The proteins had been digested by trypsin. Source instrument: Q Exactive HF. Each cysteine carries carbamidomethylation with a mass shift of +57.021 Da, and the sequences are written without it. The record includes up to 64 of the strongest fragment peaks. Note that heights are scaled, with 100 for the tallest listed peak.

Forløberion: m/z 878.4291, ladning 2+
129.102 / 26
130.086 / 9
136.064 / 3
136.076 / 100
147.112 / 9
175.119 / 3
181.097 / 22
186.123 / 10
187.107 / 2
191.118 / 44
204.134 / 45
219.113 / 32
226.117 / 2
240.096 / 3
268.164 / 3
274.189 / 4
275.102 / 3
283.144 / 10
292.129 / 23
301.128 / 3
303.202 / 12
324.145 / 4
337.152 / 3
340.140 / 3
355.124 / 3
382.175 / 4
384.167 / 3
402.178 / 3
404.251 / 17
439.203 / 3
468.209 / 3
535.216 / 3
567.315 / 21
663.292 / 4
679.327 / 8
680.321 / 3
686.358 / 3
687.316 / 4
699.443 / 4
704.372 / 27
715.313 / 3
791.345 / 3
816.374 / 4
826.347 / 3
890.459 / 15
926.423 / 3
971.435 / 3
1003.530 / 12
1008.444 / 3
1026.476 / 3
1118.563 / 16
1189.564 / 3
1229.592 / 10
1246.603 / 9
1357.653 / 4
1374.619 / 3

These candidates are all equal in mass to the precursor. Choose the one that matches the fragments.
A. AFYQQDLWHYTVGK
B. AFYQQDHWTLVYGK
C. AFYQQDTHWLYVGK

A.

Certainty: high, 99%
Matched peaks:
mz,ion
147.11,y1
204.13,y2
303.20,y3
404.25,y4
567.32,y5
704.37,y6
890.46,y7
1003.53,y8
1118.56,y9
1246.60,y10
219.11,b2
382.18,b3
129.10,y1-H2O
130.09,y1-NH3
186.12,y2-H2O
187.11,y2-NH3
686.36,y6-H2O
1229.59,y10-NH3
1357.65,y11-NH3
679.33,y11-NH3²⁺
191.12,a2
292.13,int YQ
301.13,int HY
324.15,int WH
384.17,int HYT-H2O
402.18,int HYT
535.22,int YQQD
136.08,imm(Y)